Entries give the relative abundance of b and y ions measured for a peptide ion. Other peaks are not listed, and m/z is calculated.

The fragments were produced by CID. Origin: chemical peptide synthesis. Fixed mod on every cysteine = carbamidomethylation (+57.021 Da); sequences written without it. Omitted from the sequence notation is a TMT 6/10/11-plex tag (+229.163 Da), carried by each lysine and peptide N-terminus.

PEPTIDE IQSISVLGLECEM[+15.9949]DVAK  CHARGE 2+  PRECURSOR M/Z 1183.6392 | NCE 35
343.254	6	b1
376.276	20	y1
447.313	24	y2
471.313	23	b2
546.381	54	y3
558.345	28	b3
661.408	11	y4
670.325	3	y9++
671.429	40	b4
698.836	1	y10++
758.461	40	b5
808.444	6	y5
857.529	52	b6
937.486	7	y6
970.613	100	b7
1012.516	9	y16++
1027.635	31	b8
1097.517	29	y7
1140.719	38	b9
1226.559	25	y8
1269.762	37	b10
1339.644	14	y9
1396.665	81	y10
1429.792	6	b11
1509.749	48	y11
1558.835	18	b12
1608.818	17	y12
1695.849	41	y13
1705.870	4	b13
1808.934	6	y14
1820.897	31	b14
1895.966	9	y15
1919.966	11	b15
1991.003	12	b16

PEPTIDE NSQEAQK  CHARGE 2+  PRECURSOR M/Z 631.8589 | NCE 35
344.213	46	b1
352.711	1	y4++
376.276	70	y1
416.740	3	y5++
431.245	25	b2
460.256	4	y6++
504.334	28	y2
559.304	39	b3
575.371	98	y3
688.346	100	b4
704.414	46	y4
759.383	45	b5
832.473	45	y5
887.442	60	b6
919.505	62	y6

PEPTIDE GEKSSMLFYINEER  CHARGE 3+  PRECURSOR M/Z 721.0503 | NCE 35
287.192	5	b1
304.162	28	y2
387.250	3	b3++
416.234	10	b2
430.766	7	b4++
433.204	2	y3
474.282	16	b5++
539.802	46	b6++
547.247	8	y4
596.344	75	b7++
607.797	2	y9++
651.313	1	y10++
660.331	23	y5
669.878	100	b8++
694.829	2	y11++
751.410	80	b9++
773.492	3	b3
807.952	37	b10++
823.394	23	y6
864.973	47	b11++
873.458	18	y12++
929.495	77	b12++
937.980	3	y13++
947.556	2	b5
970.463	27	y7
994.016	44	b13++
1078.597	3	b6
1083.547	11	y8
1191.681	4	b7
1214.587	4	y9
1301.620	3	y10
1338.749	2	b8
1388.651	3	y11
1501.812	2	b9